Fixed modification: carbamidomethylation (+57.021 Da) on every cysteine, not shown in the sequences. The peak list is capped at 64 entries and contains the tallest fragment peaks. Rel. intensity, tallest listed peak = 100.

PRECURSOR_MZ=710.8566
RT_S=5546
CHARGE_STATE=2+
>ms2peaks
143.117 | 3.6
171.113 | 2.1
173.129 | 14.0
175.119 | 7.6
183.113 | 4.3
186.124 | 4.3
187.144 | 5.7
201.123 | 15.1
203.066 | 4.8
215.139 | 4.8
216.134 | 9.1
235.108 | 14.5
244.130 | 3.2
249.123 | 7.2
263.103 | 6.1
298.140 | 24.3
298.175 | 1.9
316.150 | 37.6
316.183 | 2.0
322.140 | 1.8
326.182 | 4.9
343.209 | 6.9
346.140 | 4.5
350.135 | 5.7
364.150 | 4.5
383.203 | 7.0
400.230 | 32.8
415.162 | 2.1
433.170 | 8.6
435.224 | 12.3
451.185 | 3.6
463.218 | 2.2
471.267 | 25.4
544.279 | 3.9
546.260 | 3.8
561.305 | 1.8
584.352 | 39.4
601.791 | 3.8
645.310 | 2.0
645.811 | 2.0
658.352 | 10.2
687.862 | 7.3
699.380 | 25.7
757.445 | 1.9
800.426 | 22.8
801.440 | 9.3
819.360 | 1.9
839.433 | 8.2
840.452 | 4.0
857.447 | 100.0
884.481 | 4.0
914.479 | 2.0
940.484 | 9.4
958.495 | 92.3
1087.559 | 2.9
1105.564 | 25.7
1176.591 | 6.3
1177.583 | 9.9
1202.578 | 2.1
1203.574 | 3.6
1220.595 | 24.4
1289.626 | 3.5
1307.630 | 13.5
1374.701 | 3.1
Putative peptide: LSDFTGTDLAGPAR
Confidence in the match: 99%
Also possible: -
Mods: none; Formula: C61H97N17O22; Monoisotopic mass: 1419.6994 Da; Error: -0.5 ppm; Bonds covered: 12 of 13; Species: Bdellovibrio bacteriovorus; Observed mass: 1419.699 Da
Annotated peaks:
857.447 → y9
958.495 → y10
584.352 → y6
316.150 → b3
400.230 → y4
699.380 → y7
1105.564 → y11
471.267 → y5
1220.595 → y12
298.140 → b3-H2O
800.426 → y8
201.123 → b2
235.108 → DF-CO internal
173.129 → a2
1307.630 → y13
435.224 → a4
940.484 → y10-H2O
839.433 → y9-H2O
175.119 → y1
249.123 → FT internal
383.203 → y4-NH3
343.209 → y3
263.103 → DF internal
350.135 → SDF internal
326.182 → y3-NH3
203.066 → SD internal
364.150 → DFT internal
346.140 → DFT-H2O internal
183.113 → b2-H2O
544.279 → y11-H2O(2+)
546.260 → b5-H2O
601.791 → y12-H2O(2+)
1203.574 → y12-NH3
451.185 → SDFT internal
1087.559 → y11-H2O
463.218 → b4
1202.578 → y12-H2O
645.811 → y13-H2O(2+) iso1
645.310 → y13-H2O(2+)
819.360 → b8-H2O

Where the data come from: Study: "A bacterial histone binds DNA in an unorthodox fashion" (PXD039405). Proteolytic enzyme: trypsin. The data were collected using HCD fragmentation.